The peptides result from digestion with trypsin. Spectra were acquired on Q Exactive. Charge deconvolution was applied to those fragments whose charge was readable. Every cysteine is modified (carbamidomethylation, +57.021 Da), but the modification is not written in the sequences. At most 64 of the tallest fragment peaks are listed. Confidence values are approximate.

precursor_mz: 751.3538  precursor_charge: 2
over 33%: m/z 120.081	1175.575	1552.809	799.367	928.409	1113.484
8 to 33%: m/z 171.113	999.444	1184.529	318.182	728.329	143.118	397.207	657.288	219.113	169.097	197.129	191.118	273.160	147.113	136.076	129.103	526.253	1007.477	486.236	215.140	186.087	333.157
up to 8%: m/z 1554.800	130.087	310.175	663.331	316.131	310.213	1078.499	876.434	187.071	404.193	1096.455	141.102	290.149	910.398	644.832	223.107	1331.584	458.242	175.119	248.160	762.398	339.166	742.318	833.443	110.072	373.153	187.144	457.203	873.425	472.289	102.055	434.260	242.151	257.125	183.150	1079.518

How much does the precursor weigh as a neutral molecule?
1500.693 Da; that is (m/z − 1.00728) times 2.

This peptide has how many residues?
It contains 14 residues.

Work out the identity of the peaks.
147.113 (y_1 +K); 310.175 (y_2 +Y); 397.207 (y_3 +S); 526.253 (y_4 +E); 657.288 (y_5 +M); 728.329 (y_6 +A); 799.367 (y_7 +A); 928.409 (y_8 +E); 999.444 (y_9 +A); 1113.484 (y_10 +N); 1184.529 (y_11 +A); 1331.584 (y_12 +F); 171.113 (b_2 +VA); 318.182 (b_3 +F); 129.103 (y_1-H2O); 130.087 (y_1-NH3); 910.398 (y_8-H2O); 1096.455 (y_10-NH3); 486.236 (b_5-NH3); 143.118 (a_2); 186.087 (int(AN)); 191.118 (int(AF-CO)); 219.113 (int(AF)); 257.125 (int(ANA)); 290.149 (int(AFA)); 333.157 (int(FAN)); 404.193 (int(AFAN)); 102.055 (immonium E); 120.081 (immonium F); 136.076 (immonium Y)

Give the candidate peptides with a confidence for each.
VAFANAEAAMESYK - almost certain, 99%

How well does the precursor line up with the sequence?
Since the calculated m/z is 751.3532, the error works out to +0.8 ppm.

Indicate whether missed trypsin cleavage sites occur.
No missed cleavages.